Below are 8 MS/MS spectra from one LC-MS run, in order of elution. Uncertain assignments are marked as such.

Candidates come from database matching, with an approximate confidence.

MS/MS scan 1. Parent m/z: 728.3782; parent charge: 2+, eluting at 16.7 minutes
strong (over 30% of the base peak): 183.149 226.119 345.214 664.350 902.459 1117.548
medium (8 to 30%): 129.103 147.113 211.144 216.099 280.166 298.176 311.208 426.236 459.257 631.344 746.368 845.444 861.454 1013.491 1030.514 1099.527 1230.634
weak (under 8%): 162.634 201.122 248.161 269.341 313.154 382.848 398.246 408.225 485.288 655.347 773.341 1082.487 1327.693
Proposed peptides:
1) GAPISQGVDTANPTK (99%)
Annotation: y11 = 1117.548, internal PI-CO = 183.149, y9 = 902.459, y13++ = 664.350, y3 = 345.214, b3 = 226.119, y7 = 746.368, internal PI = 211.144, internal PIS = 298.176, y10 = 1030.514, y10-NH3 = 1013.491, y6 = 631.344, y12 = 1230.634, y1-H2O = 129.103, y4 = 459.257, internal SQ = 216.099, b5 = 426.236, y8 = 845.444, y1 = 147.113, internal PIS-H2O = 280.166, y13-H2O++ = 655.347, y2 = 248.161, y13 = 1327.693, b5-H2O = 408.225, internal NPT = 313.154, internal IS = 201.122

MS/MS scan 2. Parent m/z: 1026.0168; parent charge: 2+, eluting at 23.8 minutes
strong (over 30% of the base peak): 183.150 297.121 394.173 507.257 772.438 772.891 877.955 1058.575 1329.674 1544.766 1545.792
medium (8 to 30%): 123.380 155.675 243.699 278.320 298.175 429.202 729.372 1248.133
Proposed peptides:
1) AN[Ammonia-loss]GAPISQGVDTANPTKQGNK (35%)
Annotation: y15++ = 772.891, y17++ = 877.955, b5 = 394.173, b4 = 297.121, y15 = 1544.766, y7 = 772.438, y10 = 1058.575, y13 = 1329.674, b6 = 507.257, y14++ = 729.372, internal PIS = 298.175, y4-NH3 = 429.202

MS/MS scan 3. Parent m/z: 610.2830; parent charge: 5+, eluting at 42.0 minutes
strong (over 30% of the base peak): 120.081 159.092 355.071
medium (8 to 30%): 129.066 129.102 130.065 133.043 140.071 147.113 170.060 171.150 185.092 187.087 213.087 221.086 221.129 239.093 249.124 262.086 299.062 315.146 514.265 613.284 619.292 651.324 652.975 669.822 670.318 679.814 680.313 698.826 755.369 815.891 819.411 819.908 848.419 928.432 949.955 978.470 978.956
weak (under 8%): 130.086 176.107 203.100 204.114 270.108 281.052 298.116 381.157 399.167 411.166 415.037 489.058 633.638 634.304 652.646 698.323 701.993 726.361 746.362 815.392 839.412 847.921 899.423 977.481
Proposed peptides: unassigned

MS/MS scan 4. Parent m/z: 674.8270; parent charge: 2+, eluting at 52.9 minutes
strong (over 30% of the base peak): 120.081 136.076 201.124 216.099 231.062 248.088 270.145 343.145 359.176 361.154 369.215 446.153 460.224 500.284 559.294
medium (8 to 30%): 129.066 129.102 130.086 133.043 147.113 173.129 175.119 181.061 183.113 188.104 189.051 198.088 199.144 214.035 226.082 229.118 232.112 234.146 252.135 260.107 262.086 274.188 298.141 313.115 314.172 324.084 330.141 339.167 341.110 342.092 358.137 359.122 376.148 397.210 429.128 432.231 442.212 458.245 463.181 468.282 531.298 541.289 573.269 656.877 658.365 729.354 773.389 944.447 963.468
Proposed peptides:
1) VTC[Carbamidomethyl]VVVDISQND (99%)
Annotation: b4 = 460.224, y2 = 248.088, internal SQ = 216.099, b3 = 361.154, b2 = 201.124, b5 = 559.294, b3-H2O = 343.145, y4-NH3 = 446.153, y2-NH3 = 231.062, internal C[Carbamidomethyl]VV = 359.176, internal C[Carbamidomethyl]V = 260.107, a2 = 173.129, C(cam) immonium = 133.043, internal DI = 229.118, b7 = 773.389, y4 = 463.181, y3-NH3 = 359.122, y3-H2O = 358.137, internal TC[Carbamidomethyl] = 262.086, internal C[Carbamidomethyl]V-CO = 232.112, b6 = 658.365, internal VVD = 314.172, internal VV = 199.144, a5 = 531.298, internal SQN = 330.141, b2-H2O = 183.113, a4 = 432.231, b4-H2O = 442.212, y3 = 376.148, internal SQ-CO = 188.104, internal SQ-H2O = 198.088, internal C[Carbamidomethyl]VVV = 458.245

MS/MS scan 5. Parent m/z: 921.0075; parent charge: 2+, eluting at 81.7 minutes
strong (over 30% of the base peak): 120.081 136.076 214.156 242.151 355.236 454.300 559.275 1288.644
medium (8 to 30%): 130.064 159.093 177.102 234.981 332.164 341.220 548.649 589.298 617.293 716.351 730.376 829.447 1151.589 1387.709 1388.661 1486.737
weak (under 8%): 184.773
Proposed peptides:
1) [Carbamidomethyl]-ALIVVPYAEGVIPDEAK (35%)
Annotation: b3 = 355.236, b2 = 242.151, y12 = 1288.644, y5 = 559.275, a2 = 214.156, Y immonium = 136.076, b4 = 454.300, internal PYAEGV = 617.293, y13 = 1387.709, internal PYA = 332.164

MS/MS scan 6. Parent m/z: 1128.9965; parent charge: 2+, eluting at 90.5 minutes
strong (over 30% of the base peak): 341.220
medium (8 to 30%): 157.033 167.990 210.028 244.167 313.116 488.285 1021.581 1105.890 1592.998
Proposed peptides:
1) DYDEEEEPQAPQESTPAPPK (60%)
Annotation: y3 = 341.220, y2 = 244.167

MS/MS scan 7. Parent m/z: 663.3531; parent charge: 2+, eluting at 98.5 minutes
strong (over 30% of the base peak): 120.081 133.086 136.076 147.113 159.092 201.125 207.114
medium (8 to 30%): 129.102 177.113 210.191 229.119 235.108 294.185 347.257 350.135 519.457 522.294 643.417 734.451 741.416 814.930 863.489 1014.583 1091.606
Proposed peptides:
1) AYDLEVIDIFK (99%)
Annotation: a2 = 207.114, Y immonium = 136.076, F immonium = 120.081, y1 = 147.113, internal DL-CO = 201.125, b3 = 350.135, y6 = 734.451, y1-H2O = 129.102, b2 = 235.108, y9 = 1091.606, internal DL = 229.119, y7 = 863.489, y2 = 294.185, y4 = 522.294

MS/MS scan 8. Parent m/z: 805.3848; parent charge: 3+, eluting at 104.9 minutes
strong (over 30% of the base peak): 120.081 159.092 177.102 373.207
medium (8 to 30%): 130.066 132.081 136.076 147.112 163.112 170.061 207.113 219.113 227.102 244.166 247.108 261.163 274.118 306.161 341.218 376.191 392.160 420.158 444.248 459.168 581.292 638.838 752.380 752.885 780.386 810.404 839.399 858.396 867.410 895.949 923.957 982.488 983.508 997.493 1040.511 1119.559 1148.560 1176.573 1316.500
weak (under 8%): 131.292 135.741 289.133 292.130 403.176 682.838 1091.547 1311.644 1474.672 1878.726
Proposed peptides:
1) FSWFIDDVEVH[Carbamidomethyl]TAQTHAPEK (60%)
2) FSWFIDDVE[Carbamidomethyl]VHTAQTHAPEK (10%)
Same sequence; the site is what is uncertain.
Annotation for the first candidate: W immonium = 159.092, F immonium = 120.081, y3 = 373.207, y15++ = 867.410, y16++ = 923.957, y9 = 982.488, y10 = 1176.573, y2-NH3++ = 130.066, internal SW = 274.118, y17++ = 997.493, y1 = 147.112, y4 = 444.248, internal PE = 227.102, internal DDVE = 459.168, a2 = 207.113, y13++ 13C = 752.885, b14-NH3++ = 858.396, y13++ = 752.380, y7 = 810.404, b3-H2O = 403.176

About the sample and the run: The specimen is from Homo sapiens. Cells lysed in NP40 buffer with protease/phosphatase inhibitors; 250 µg lysate incubated with anti-Flag magnetic beads, washed, bound proteins resolved by SDS-PAGE; LC-MS/MS on LTQ Orbitrap. Experimental condition: strain: A375; material: cell lysate; genotype: empty vector; extract: anti-Flag immunoprecipitation. Proteolysis was carried out with trypsin. For these measurements the instrument was LTQ Orbitrap and fragmentation was done by HCD.